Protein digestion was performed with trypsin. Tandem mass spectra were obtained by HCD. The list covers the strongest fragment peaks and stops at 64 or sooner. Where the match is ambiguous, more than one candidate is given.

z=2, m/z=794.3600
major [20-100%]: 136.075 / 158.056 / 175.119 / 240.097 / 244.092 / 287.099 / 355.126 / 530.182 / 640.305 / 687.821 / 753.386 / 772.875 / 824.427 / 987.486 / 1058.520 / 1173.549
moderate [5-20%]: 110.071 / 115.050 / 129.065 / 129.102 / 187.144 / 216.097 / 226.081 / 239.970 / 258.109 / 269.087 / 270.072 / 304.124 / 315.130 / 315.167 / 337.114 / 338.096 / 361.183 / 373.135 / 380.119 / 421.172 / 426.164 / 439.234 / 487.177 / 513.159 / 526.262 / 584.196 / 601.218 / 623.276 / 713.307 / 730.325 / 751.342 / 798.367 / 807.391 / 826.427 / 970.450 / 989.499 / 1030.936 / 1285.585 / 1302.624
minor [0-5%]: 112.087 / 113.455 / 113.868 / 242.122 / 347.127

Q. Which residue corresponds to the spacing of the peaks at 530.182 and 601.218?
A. The spacing comes out at 71.036. That corresponds to alanine (A), residue mass 71.037.

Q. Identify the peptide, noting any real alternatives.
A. [Carbamyl]-NEQDAYAINSYTR [90%]

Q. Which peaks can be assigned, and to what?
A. y_1 +R at 175.119, y_3 +YT at 439.234, y_4 +S at 526.262, y_5 +N at 640.305, y_6 +I at 753.386, y_7 +A at 824.427, y_8 +Y at 987.486, y_9 +A at 1058.520, y_10 +D at 1173.549, b_1 +[Carbamyl]-N at 158.056, b_2 +E at 287.099, b_4 +QD at 530.182, b_5 +A at 601.218, y_5-NH3 at 623.276, y_7-NH3 at 807.391, y_8-NH3 at 970.450, b_2-H2O at 269.087, b_2-NH3 at 270.072, b_4-NH3 at 513.159, b_5-NH3 at 584.196, int. QD-CO at 216.097, int. EQ-H2O at 240.097, int. QD at 244.092, int. EQ at 258.109, int. QDA at 315.130, int. INS at 315.167, int. EQD-H2O at 355.126, int. EQD at 373.135, int. DAYA at 421.172, immonium R-NH3 at 112.087, immonium Y at 136.075